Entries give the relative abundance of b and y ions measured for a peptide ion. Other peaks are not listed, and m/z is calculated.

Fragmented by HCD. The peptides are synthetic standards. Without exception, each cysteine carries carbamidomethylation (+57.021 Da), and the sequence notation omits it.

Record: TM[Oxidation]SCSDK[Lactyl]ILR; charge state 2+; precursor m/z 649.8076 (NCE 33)
MZ 175.12 INT 69 = y1
MZ 249.09 INT 87 = b2
MZ 288.20 INT 42 = y2
MZ 336.12 INT 22 = b3
MZ 401.29 INT 24 = y3
MZ 601.40 INT 59 = y4
MZ 716.43 INT 39 = y5
MZ 803.46 INT 100 = y6

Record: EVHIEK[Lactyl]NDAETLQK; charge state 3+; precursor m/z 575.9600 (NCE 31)
MZ 138.09 INT 4 = y2^2+
MZ 147.11 INT 74 = y1
MZ 229.12 INT 11 = b2
MZ 240.13 INT 11 = b4^2+
MZ 275.17 INT 61 = y2
MZ 345.20 INT 16 = y6^2+
MZ 366.18 INT 51 = b3
MZ 388.26 INT 28 = y3
MZ 402.71 INT 1 = y7^2+
MZ 404.71 INT 9 = b6^2+
MZ 461.74 INT 2 = b7^2+
MZ 479.26 INT 35 = b4
MZ 489.30 INT 78 = y4
MZ 519.25 INT 39 = b8^2+
MZ 554.77 INT 14 = b9^2+
MZ 608.30 INT 55 = b5
MZ 618.35 INT 88 = y5
MZ 624.31 INT 3 = y10^2+
MZ 689.38 INT 100 = y6
MZ 749.38 INT 4 = y12^2+
MZ 798.92 INT 3 = y13^2+
MZ 804.41 INT 50 = y7
MZ 808.42 INT 32 = b6
MZ 918.45 INT 21 = y8
MZ 922.46 INT 16 = b7
MZ 1037.49 INT 19 = b8
MZ 1108.53 INT 5 = b9
MZ 1237.57 INT 3 = b10
MZ 1338.62 INT 1 = b11

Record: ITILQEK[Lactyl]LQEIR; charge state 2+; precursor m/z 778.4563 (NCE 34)
MZ 175.12 INT 51 = y1
MZ 215.14 INT 48 = b2
MZ 288.20 INT 37 = y2
MZ 328.22 INT 14 = b3
MZ 417.25 INT 19 = y3
MZ 441.31 INT 5 = b4
MZ 545.30 INT 26 = y4
MZ 658.39 INT 35 = y5
MZ 858.50 INT 46 = y6
MZ 987.55 INT 72 = y7
MZ 1115.61 INT 100 = y8
MZ 1228.69 INT 61 = y9
MZ 1341.77 INT 19 = y10
MZ 1442.82 INT 6 = y11

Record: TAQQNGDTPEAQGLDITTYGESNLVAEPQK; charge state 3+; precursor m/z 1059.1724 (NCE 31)
MZ 147.11 INT 5 = y1
MZ 275.17 INT 3 = y2
MZ 301.15 INT 5 = b3
MZ 372.22 INT 100 = y3
MZ 429.21 INT 8 = b4
MZ 501.27 INT 20 = y4
MZ 543.25 INT 15 = b5
MZ 572.30 INT 32 = y5
MZ 600.27 INT 5 = b6
MZ 671.37 INT 14 = y6
MZ 715.30 INT 10 = b7
MZ 718.36 INT 1 = y13^2+
MZ 768.88 INT 1 = y14^2+
MZ 784.46 INT 3 = y7
MZ 816.35 INT 17 = b8
MZ 898.50 INT 9 = y8
MZ 913.40 INT 3 = b9
MZ 985.53 INT 8 = y9
MZ 1032.02 INT 1 = y19^2+
MZ 1067.54 INT 1 = y20^2+
MZ 1113.48 INT 5 = b11
MZ 1114.57 INT 23 = y10
MZ 1171.60 INT 33 = y11
MZ 1180.58 INT 8 = y22^2+
MZ 1241.54 INT 11 = b12
MZ 1298.56 INT 4 = b13
MZ 1334.66 INT 19 = y12
MZ 1411.64 INT 2 = b14
MZ 1435.71 INT 11 = y13
MZ 1526.67 INT 2 = b15
MZ 1536.75 INT 10 = y14
MZ 1537.73 INT 15 = y29^2+
MZ 1639.76 INT 3 = b16
MZ 1764.86 INT 3 = y16

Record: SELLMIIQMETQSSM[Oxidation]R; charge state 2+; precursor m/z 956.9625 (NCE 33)
MZ 175.12 INT 28 = y1
MZ 217.08 INT 58 = b2
MZ 330.17 INT 100 = b3
MZ 409.19 INT 5 = y3
MZ 443.25 INT 50 = b4
MZ 496.22 INT 9 = y4
MZ 574.29 INT 34 = b5
MZ 624.28 INT 7 = y5
MZ 687.37 INT 13 = b6
MZ 725.32 INT 13 = y6
MZ 854.37 INT 15 = y7
MZ 985.41 INT 31 = y8
MZ 1113.47 INT 34 = y9
MZ 1226.55 INT 43 = y10
MZ 1339.63 INT 24 = y11
MZ 1470.67 INT 12 = y12

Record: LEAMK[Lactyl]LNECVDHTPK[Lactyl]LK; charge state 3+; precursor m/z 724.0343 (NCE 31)
MZ 147.11 INT 48 = y1
MZ 243.13 INT 100 = b2
MZ 260.20 INT 15 = y2
MZ 279.19 INT 1 = y4^2+
MZ 314.17 INT 92 = b3
MZ 323.17 INT 3 = b5^2+
MZ 398.24 INT 3 = y6^2+
MZ 436.73 INT 1 = b7^2+
MZ 445.21 INT 2 = b4
MZ 455.75 INT 4 = y7^2+
MZ 460.31 INT 4 = y3
MZ 501.25 INT 3 = b8^2+
MZ 505.29 INT 1 = y8^2+
MZ 557.37 INT 34 = y4
MZ 649.82 INT 1 = y10^2+
MZ 658.41 INT 11 = y5
MZ 756.84 INT 1 = b12^2+
MZ 758.41 INT 1 = b6
MZ 795.47 INT 22 = y6
MZ 807.37 INT 1 = b13^2+
MZ 910.50 INT 4 = y7
MZ 1009.57 INT 7 = y8
MZ 1012.49 INT 1 = b16^2+
MZ 1029.01 INT 20 = y16^2+

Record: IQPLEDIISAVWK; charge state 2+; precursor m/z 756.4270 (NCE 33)
MZ 147.11 INT 19 = y1
MZ 242.15 INT 62 = b2
MZ 333.19 INT 43 = y2
MZ 339.20 INT 4 = b3
MZ 432.26 INT 13 = y3
MZ 503.30 INT 15 = y4
MZ 590.33 INT 31 = y5
MZ 635.86 INT 30 = y11^2+
MZ 703.41 INT 30 = y6
MZ 816.50 INT 17 = y7
MZ 931.52 INT 33 = y8
MZ 1060.57 INT 57 = y9
MZ 1080.59 INT 2 = b10
MZ 1173.65 INT 25 = y10
MZ 1270.70 INT 100 = y11